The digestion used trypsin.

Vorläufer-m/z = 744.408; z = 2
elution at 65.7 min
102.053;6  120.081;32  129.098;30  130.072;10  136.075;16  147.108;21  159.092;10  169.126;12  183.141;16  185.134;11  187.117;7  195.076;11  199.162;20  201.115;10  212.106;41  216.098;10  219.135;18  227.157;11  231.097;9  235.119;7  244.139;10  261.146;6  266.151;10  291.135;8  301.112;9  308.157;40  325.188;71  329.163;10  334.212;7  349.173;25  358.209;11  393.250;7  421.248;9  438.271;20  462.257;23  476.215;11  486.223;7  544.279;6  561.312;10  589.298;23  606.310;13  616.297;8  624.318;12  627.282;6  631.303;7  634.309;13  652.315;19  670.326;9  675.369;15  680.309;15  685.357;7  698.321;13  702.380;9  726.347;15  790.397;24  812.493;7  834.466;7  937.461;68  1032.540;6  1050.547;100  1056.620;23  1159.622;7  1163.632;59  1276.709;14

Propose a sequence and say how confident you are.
{"NPLILFDNVISDK": "near certain, 99%"}

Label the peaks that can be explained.
120.081 -> imm F, 195.076 -> b2-NH3+, 212.106 -> b2+, 325.188 -> b3+, 349.173 -> y3+, 421.248 -> b4-NH3+, 438.271 -> b4+, 462.257 -> y4+, 476.215 -> internal FDNV, 675.369 -> y6+, 790.397 -> y7+, 937.461 -> y8+, 1032.540 -> y9-H2O+, 1050.547 -> y9+, 1163.632 -> y10+, 1276.709 -> y11+

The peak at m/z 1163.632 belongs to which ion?
Peak at m/z 1163.632, assigned y10+: the last 10 residues (ILFDNVISDK), charge 1+.

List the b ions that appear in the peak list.
b2, b3 and b4.

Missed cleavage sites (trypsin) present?
No missed cleavages.